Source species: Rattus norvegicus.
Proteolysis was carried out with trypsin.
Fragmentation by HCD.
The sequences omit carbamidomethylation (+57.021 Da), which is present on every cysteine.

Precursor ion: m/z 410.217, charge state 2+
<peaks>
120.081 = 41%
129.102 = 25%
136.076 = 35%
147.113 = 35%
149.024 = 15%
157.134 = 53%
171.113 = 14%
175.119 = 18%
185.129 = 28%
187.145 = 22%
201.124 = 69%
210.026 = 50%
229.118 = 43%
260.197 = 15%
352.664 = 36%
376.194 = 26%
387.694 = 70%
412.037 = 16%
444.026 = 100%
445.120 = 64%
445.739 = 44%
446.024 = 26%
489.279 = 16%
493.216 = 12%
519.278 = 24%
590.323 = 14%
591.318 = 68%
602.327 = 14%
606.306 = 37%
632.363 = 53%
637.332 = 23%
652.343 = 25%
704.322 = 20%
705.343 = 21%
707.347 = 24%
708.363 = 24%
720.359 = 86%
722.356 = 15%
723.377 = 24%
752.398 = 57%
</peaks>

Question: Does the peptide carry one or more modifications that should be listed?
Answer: Nope.

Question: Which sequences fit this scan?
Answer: VEEMAIK
Probability: 0.98
Could also be: none

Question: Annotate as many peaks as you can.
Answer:
* 129.102 = y1-H2O
* 147.113 = y1
* 201.124 = a2
* 229.118 = b2
* 260.197 = y2
* 591.318 = y5
* 720.359 = y6

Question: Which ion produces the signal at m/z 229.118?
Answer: The peak at m/z 229.118 is assigned to b2, which represents the first 2 residues (VE), charge 1+.

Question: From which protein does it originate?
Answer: Neurofilament medium polypeptide (Nefm, P12839), residues 585 to 591 (not unique: other genes encoding it, 1).